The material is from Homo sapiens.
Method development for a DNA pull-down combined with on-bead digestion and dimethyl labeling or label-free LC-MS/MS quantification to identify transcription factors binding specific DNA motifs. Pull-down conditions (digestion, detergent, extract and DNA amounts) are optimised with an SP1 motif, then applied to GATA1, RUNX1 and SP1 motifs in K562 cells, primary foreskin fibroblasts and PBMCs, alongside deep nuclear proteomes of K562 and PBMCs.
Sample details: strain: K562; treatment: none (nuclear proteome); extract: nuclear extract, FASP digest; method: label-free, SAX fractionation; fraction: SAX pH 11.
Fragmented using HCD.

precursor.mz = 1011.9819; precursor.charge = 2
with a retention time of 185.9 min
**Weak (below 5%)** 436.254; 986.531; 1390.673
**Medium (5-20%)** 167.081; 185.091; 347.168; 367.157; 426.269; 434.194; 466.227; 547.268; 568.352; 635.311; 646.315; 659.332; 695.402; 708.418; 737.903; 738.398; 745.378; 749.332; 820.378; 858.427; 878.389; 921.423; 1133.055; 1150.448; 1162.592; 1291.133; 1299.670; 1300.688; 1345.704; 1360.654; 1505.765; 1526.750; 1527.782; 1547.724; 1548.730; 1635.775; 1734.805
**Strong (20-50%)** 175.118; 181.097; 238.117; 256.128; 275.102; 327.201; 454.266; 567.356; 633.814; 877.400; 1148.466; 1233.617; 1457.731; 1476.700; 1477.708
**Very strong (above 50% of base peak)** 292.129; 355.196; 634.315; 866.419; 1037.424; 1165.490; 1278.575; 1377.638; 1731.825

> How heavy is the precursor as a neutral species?
In daltons, 2021.949, from (m/z − 1.00728) × 2.

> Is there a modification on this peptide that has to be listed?
Yes, specifically carbamidomethylation on C10.

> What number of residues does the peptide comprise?
It contains 19 residues.

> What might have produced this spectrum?
YQPSAVVLQC(cam)GADSLSGDR
Confidence: 99%
Other candidates: none found

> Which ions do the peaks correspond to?
y12 at 1278.575, y13 at 1377.638, y17 at 1731.825, internal PSAV at 355.196, y6 at 634.315, y11 at 1165.490, y10 at 1037.424, y17(2+) at 866.419, b2 at 292.129, internal PSAVV at 454.266, internal PSA at 256.128, y9 at 877.400, y11-NH3 at 1148.466, b14 isotope at 1477.708, b14 at 1476.700, y1 at 175.118, internal PSA-H2O at 238.117, b2-NH3 at 275.102, b6 at 646.315, y4 at 434.194, b7 at 745.378, y15 isotope at 1548.730, y7 at 749.332, y15 at 1547.724, y3 at 347.168, internal PS-H2O at 167.081, internal PS at 185.091, y8 at 820.378, b9 at 986.531

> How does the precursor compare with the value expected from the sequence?
The m/z calculates to 1011.9811, so the error is +0.8 ppm.

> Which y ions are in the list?
y1, y3, y4, y6, y7, y8, y9, y10, y11, y12, y13, y15 and y17.